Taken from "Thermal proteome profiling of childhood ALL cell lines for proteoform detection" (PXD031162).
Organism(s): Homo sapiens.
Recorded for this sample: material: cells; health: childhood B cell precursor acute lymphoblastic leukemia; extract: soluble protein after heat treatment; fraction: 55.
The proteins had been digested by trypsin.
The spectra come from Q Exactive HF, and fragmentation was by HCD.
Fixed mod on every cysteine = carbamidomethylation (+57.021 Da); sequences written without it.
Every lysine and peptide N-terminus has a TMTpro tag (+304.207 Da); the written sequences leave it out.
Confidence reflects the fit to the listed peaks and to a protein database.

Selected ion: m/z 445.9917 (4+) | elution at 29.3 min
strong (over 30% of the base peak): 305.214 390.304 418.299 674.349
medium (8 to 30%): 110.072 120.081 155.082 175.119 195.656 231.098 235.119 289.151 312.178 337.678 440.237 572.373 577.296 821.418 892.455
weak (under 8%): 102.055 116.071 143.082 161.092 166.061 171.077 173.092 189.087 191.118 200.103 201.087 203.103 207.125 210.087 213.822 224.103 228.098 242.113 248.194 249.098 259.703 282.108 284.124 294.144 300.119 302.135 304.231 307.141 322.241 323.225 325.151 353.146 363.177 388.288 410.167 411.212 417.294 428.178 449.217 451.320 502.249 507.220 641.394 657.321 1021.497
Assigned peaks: 175.119: y1 +R, 312.178: y2 +H, 440.237: y3 +Q, 577.296: y4 +H, 289.151: y4^2, 674.349: y5 +P, 337.678: y5^2, 821.418: y6 +F, 411.212: y6^2, 892.455: y7 +A, 1021.497: y8 +E, 418.299: b1 +I, 572.373: b3 +PG, 657.321: y5-NH3, 502.249: y8-H2O^2, 641.394: b4-H2O, 390.304: a1, 155.082: int(PG), 161.092: int(ST-CO), 171.077: int(ST-H2O), 173.092: int(EA-CO), 189.087: int(ST), 201.087: int(EA), 203.103: int(TE-CO), 207.125: int(PH-CO), 224.103: int(PGS-H2O), 231.098: int(TE), 235.119: int(PH), 242.113: int(PGS), 284.124: int(TEA-H2O), 302.135: int(TEA), 363.177: int(PHQ), 102.055: E immonium, 110.072: H immonium, 120.081: F immonium, 305.214: tag ion
Candidate peptides: {"IPGSTEAFPHQHR": "very strong, 99%"}
Chemical formula: C73[13C]7H122N22[15N]2O22; Share of listed intensity explained: 84%; Order taken from the database: P2-G3, S4-T5